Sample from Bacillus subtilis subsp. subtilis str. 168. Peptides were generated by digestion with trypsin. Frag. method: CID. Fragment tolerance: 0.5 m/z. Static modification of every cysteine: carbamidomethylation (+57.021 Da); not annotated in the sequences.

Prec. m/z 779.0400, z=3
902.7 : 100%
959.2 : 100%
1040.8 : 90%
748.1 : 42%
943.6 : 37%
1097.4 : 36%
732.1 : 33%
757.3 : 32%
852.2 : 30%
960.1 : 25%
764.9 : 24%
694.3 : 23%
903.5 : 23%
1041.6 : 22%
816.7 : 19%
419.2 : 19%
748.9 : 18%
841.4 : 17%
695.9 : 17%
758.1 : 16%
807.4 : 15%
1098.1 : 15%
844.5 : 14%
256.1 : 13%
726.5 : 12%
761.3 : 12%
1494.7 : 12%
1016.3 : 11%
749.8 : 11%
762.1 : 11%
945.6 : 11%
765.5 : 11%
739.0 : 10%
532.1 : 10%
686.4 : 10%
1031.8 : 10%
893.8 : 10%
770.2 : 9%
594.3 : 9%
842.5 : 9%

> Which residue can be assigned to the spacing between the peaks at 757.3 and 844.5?
Spacing 87.2 -> serine (S), residue mass 87.0.

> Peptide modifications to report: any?
Yes, it carries carbamylation on the N-terminus.

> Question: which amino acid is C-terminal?
Residue: lysine (K).

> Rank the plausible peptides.
(+43.01)-VLYITAHPHDEATSYSMATGK
Chance of being right: 85%

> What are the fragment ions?
256.1: b2 | 419.2: b3 | 532.1: b4 | 594.3: y6 | 686.4: b6-H2O | 694.3: y19^3 | 695.9: b12^2 | 732.1: y20^3 | 739.0: y14-H2O^2 | 748.1: y14^2 | 757.3: y7 | 758.1: y7 iso1 | 807.4: y15-H2O^2 | 816.7: y15^2 | 841.4: b7 | 842.5: b7 iso1 | 844.5: y8 | 852.2: y16^2 | 893.8: y17-NH3^2 or y17-H2O^2 | 902.7: y17^2 | 945.6: y9 | 959.2: y18^2 | 1016.3: y10 or b18^2 | 1040.8: y19^2 | 1097.4: y20^2 | 1494.7: y14

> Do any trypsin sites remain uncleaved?
Zero.

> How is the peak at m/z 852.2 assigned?
mz=852.2; ion=y16^2; description=the last 16 residues (AHPHDEATSYSMATGK), charge 2+

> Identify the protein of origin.
FMN-dependent NADH:quinone oxidoreductase 2 (azoR2, O32224), residues 4 to 24.